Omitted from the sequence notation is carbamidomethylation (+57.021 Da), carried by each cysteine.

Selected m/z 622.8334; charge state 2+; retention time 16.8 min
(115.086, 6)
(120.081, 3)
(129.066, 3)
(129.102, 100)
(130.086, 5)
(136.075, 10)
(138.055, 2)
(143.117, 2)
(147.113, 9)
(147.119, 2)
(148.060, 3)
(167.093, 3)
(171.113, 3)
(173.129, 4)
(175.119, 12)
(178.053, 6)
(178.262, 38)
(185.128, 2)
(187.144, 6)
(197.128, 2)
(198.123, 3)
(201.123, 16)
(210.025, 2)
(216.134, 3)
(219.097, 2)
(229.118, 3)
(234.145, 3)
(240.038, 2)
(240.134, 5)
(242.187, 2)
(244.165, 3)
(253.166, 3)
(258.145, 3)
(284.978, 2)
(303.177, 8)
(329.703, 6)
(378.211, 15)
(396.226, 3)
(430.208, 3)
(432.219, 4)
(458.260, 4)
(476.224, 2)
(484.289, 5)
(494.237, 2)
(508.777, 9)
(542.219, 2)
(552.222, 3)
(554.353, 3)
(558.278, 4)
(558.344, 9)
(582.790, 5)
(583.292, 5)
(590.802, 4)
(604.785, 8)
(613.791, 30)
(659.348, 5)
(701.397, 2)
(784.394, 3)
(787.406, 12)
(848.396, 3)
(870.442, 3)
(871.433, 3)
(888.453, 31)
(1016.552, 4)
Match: DLKTQQVEQR
Probability: 0.99
Elemental formula: C51H89N17O19
Monoisotopic mass: 1243.6521 Da
Explained intensity: 24%
Measured neutral mass: 1243.652 Da
Order not fixed by the main ion series: D1-L2, Q6-V7
Fragment annotation:
175.12,y1
303.18,y2
432.22,y3
659.35,y5
787.41,y6
888.45,y7
1016.55,y8
508.78,y8^2
229.12,b2
458.26,b4
870.44,y7-H2O
871.43,y7-NH3
201.12,a2

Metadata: Digest: trypsin. How were the spectra acquired? On Orbitrap Fusion Lumos, using HCD.